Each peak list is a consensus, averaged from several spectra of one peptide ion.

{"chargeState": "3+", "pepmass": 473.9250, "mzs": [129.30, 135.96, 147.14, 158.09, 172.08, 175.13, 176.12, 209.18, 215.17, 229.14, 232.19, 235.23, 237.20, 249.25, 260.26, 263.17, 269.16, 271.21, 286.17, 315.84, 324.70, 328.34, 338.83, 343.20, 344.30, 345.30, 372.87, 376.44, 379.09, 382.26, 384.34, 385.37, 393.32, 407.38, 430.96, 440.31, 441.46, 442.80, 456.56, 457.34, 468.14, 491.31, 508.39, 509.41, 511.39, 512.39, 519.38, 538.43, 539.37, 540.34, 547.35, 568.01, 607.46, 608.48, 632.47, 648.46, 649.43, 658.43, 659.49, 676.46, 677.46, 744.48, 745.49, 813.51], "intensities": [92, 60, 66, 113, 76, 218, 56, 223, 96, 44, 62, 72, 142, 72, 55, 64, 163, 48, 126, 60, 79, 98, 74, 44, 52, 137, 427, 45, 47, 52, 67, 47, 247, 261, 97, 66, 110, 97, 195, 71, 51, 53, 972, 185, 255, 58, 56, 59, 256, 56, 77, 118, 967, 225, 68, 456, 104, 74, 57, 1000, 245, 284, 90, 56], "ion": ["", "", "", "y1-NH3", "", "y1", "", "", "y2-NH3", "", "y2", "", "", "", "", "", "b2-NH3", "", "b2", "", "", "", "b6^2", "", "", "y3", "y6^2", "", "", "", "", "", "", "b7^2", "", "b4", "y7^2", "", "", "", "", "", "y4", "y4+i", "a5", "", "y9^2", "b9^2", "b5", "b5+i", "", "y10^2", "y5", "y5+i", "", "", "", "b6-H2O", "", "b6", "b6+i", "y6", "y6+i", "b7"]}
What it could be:
#1 ERPGVHHVYLGR: firm
Modified residues: none | Matched intensity: 67% | Cleavages seen: 10 of 11 | Residues whose order the peaks leave open: E1-R2

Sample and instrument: The biological source of the sample is Zea mays. Fragmentation = HCD. The fragment scans are low resolution (about ±0.5 m/z).